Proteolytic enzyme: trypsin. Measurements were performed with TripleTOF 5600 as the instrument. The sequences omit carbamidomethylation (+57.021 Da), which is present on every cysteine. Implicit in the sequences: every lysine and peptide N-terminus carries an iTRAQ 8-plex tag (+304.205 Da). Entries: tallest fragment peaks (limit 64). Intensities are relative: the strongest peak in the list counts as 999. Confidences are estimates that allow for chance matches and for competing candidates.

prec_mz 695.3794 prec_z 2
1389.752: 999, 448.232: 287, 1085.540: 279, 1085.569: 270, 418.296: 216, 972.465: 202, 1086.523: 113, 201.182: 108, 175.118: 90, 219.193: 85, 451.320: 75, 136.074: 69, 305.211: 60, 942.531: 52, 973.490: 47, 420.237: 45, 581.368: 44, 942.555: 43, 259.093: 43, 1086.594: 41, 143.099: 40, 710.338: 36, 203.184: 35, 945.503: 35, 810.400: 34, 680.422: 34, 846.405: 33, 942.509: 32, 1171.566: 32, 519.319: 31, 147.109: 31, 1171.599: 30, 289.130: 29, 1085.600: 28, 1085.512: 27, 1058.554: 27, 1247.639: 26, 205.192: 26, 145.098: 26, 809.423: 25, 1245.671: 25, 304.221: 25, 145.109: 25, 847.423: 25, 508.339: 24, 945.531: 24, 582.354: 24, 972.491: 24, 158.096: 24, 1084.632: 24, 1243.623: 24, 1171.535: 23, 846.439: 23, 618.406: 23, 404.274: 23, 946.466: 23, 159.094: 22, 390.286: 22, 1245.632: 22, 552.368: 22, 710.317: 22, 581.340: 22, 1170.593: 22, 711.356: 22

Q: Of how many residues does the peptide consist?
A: A total of 9 residues.

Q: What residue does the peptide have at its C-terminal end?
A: Residue: arginine (R).

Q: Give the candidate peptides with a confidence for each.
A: LYVFDAAMR
Certainty: 99%
Runners-up: none

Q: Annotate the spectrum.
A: 1389.752 (p), 448.232 (y4), 418.296 (b1), 972.465 (y8), 175.118 (y1), 136.074 (imm(Y)), 305.211 (tag ion), 942.531 (b5), 581.368 (b2), 710.338 (y6), 680.422 (b3), 289.130 (y2-NH3)